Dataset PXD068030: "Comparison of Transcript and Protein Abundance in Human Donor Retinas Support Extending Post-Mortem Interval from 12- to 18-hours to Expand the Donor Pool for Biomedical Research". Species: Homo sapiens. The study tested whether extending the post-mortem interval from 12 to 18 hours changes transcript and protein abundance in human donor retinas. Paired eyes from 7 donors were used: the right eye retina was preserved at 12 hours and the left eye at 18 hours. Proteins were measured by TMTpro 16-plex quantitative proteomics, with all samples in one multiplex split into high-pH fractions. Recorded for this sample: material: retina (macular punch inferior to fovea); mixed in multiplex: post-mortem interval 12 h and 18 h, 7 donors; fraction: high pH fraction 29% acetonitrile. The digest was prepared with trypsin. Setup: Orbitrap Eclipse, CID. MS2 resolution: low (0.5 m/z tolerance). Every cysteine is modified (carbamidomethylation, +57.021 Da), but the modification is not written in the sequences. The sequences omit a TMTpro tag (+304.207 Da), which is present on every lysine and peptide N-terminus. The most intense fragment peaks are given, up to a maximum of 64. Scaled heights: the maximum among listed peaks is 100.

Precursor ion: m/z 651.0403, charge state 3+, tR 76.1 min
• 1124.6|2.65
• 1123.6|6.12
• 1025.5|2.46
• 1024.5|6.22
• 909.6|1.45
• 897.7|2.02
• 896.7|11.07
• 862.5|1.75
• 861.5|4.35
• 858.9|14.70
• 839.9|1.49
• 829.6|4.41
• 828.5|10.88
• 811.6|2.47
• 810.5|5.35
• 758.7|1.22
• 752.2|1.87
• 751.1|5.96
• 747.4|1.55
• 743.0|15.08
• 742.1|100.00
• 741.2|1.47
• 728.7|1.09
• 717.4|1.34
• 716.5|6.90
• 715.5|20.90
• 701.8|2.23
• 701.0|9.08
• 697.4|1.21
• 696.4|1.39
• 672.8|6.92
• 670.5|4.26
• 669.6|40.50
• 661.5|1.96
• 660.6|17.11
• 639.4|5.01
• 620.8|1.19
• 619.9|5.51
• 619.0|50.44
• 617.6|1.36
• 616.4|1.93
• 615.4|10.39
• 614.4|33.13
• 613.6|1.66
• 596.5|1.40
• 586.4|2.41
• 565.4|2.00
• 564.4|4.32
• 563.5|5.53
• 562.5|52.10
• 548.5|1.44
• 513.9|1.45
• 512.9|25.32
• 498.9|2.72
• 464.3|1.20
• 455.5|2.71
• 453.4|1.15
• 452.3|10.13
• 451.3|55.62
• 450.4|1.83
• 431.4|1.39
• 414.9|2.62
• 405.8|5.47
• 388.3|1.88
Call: AEIENYVLTYK, 99%
Modified residues: only the fixed ones
Precursor error: +1.6 ppm
Share of listed intensity explained: 78%
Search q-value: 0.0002
Taxon: Homo sapiens
Neutral mass: 1950.099 Da
Order not fixed by the main ion series: A1-N5
Fragment matches:
• 1124.6|2.65 = b7 isotope
• 1123.6|6.12 = b7
• 1025.5|2.46 = b6 isotope
• 1024.5|6.22 = b6
• 909.6|1.45 = none
• 897.7|2.02 = none
• 896.7|11.07 = none
• 862.5|1.75 = b5 isotope
• 861.5|4.35 = b5
• 858.9|14.70 = none
• 839.9|1.49 = none
• 829.6|4.41 = y4 isotope
• 828.5|10.88 = y4
• 811.6|2.47 = none
• 810.5|5.35 = y4-H2O
• 758.7|1.22 = none
• 752.2|1.87 = none
• 751.1|5.96 = b10++
• 747.4|1.55 = none
• 743.0|15.08 = none
• 742.1|100.00 = b10-H2O++
• 741.2|1.47 = none
• 728.7|1.09 = none
• 717.4|1.34 = none
• 716.5|6.90 = y3 isotope
• 715.5|20.90 = y3
• 701.8|2.23 = none
• 701.0|9.08 = none
• 697.4|1.21 = none
• 696.4|1.39 = none
• 672.8|6.92 = none
• 670.5|4.26 = none
• 669.6|40.50 = b9++
• 661.5|1.96 = none
• 660.6|17.11 = b9-H2O++
• 639.4|5.01 = none
• 620.8|1.19 = none
• 619.9|5.51 = none
• 619.0|50.44 = b8++
• 617.6|1.36 = none
• 616.4|1.93 = none
• 615.4|10.39 = y2 isotope
• 614.4|33.13 = y2
• 613.6|1.66 = none
• 596.5|1.40 = none
• 586.4|2.41 = none
• 565.4|2.00 = none
• 564.4|4.32 = none
• 563.5|5.53 = none
• 562.5|52.10 = b7++
• 548.5|1.44 = none
• 513.9|1.45 = none
• 512.9|25.32 = b6++
• 498.9|2.72 = none
• 464.3|1.20 = none
• 455.5|2.71 = none
• 453.4|1.15 = none
• 452.3|10.13 = y1 isotope
• 451.3|55.62 = y1
• 450.4|1.83 = none
• 431.4|1.39 = none
• 414.9|2.62 = y4++
• 405.8|5.47 = none
• 388.3|1.88 = none